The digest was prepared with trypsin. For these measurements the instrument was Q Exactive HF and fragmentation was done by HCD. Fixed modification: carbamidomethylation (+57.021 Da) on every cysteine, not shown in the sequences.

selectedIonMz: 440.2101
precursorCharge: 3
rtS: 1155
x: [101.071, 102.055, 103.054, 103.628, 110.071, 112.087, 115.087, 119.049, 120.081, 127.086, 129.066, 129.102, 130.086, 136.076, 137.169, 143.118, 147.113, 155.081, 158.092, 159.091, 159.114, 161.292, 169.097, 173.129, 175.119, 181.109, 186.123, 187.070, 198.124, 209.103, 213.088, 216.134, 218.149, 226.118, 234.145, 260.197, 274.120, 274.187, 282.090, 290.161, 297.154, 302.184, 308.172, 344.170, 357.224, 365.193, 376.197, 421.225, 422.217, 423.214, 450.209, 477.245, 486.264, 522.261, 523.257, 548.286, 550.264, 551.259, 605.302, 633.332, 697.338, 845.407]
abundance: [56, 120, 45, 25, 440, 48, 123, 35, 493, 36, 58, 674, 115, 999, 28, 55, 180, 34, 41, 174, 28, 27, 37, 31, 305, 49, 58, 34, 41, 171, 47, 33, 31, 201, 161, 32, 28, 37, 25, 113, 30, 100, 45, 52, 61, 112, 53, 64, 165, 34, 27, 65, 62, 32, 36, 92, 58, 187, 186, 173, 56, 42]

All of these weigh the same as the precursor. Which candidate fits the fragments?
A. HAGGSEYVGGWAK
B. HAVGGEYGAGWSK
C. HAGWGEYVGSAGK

B: HAVGGEYGAGWSK. Ion matches (b and y): 3 for A, 11 for B and 2 for C.

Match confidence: secure
What each peak is: 101.07 (GA-CO internal), 102.06 (immonium E), 110.07 (immonium H), 129.07 (GA internal), 129.10 (y1-H2O), 130.09 (y1-NH3), 136.08 (immonium Y), 147.11 (y1), 159.09 (immonium W), 181.11 (a2), 187.07 (GE internal), 209.10 (b2), 216.13 (y2-H2O), 234.15 (y2), 274.12 (WS internal), 290.16 (b3-H2O), 308.17 (b3), 365.19 (b4), 422.22 (b5), 450.21 (b10^2), 477.25 (y4), 548.29 (y5), 551.26 (b6), 605.30 (y6)